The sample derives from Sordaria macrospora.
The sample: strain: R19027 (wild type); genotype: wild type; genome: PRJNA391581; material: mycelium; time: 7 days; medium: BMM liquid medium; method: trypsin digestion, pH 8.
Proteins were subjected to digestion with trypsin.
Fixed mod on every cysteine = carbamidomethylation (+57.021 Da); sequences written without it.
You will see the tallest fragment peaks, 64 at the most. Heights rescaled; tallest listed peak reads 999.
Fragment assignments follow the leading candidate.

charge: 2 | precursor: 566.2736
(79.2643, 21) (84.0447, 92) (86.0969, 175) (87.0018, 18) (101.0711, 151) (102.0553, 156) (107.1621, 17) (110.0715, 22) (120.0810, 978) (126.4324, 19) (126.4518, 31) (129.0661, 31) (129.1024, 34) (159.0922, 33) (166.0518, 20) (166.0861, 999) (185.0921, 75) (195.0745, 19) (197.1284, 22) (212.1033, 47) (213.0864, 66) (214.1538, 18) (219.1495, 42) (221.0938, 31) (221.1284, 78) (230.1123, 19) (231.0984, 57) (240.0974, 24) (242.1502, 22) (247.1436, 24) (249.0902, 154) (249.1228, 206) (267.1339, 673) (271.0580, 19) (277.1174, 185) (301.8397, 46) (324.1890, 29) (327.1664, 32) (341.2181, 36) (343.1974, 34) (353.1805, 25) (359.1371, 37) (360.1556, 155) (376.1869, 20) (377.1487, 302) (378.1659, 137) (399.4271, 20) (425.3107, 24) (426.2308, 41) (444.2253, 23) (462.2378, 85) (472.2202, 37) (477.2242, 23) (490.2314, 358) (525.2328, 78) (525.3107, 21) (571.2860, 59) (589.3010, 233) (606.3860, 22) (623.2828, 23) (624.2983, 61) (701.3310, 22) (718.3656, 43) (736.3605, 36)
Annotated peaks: 166.0861 (y1), 120.0810 (immonium F), 267.1339 (y2), 490.2314 (b4), 377.1487 (b3), 589.3010 (b5), 249.1228 (y2-H2O), 277.1174 (internal FE), 86.0969 (immonium L/I), 102.0553 (immonium E), 249.0902 (b2), 101.0711 (immonium Q), 378.1659 (y3-H2O), 84.0447 (immonium E-H2O), 462.2378 (a4), 525.2328 (y4-H2O), 185.0921 (b2-CH4SO), 213.0864 (internal ET-H2O), 624.2983 (y5-H2O), 571.2860 (b5-H2O), 231.0984 (internal ET), 212.1033 (internal TQ-H2O), 718.3656 (b6-H2O), 219.1495 (internal VF-CO), 359.1371 (b3-H2O), 472.2202 (b4-H2O), 341.2181 (internal QIV), 343.1974 (internal TQI), 221.0938 (a2), 247.1436 (internal VF), 242.1502 (internal QI), 376.1869 (internal VFE), 230.1123 (internal TQ), 214.1538 (internal QI-CO)
Match: M[+15.9949]TQIVFETF
Confidence: secure, 99%
Modified residues: oxidation on M1 | Molecular formula: C52H78N10O16S | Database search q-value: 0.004 | Peptide ends: one end was not made by the enzyme | Order not fixed by the main ion series: M1-T2, F6-E7